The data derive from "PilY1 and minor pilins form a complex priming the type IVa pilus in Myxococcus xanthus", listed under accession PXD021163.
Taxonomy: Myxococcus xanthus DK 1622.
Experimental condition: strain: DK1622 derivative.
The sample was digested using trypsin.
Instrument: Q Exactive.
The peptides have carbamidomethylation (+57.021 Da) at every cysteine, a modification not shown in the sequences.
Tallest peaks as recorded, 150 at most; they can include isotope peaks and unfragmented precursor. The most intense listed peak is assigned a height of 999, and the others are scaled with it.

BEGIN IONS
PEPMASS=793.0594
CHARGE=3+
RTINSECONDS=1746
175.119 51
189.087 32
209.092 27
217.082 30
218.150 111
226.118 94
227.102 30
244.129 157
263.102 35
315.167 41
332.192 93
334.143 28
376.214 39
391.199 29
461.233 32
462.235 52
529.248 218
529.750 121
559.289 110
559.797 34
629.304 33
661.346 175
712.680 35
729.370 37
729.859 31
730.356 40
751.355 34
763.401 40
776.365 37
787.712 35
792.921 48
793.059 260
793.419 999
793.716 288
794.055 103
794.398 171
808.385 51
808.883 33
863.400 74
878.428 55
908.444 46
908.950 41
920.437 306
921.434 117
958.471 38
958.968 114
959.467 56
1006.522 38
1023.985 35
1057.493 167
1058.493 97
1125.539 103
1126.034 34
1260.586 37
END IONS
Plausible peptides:
- KDFATSIDKNTVHGSDSLENAK [very high]
Theoretical neutral mass: 2376.1557 Da
Explained intensity: 52%
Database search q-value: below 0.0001
From protein: Nucleoside diphosphate kinase (ndk, Q1D6I7)
Location: 105-126
Organism: Myxococcus xanthus
Assignments:
ion	m/z
y2	218.150
y3	332.192
y4	461.233
y6	661.346
y7	776.365
y8	863.400
y9	920.437
y10	1057.493
y10 2+	529.248
y12 2+	629.304
y18 2+	958.471
b2	244.129
b3	391.199
b4	462.235
b7	763.401
b8	878.428
b9	1006.522
b13 2+	729.370
b18 2+	958.968
y3-NH3	315.167
b2-H2O	226.118
b2-NH3	227.102
prec 3+	793.059
int TS	189.087
int DF	263.102
y10 2+ 13C	529.750
y9 13C	921.434
b18 2+ 13C	959.467
y10 13C	1058.493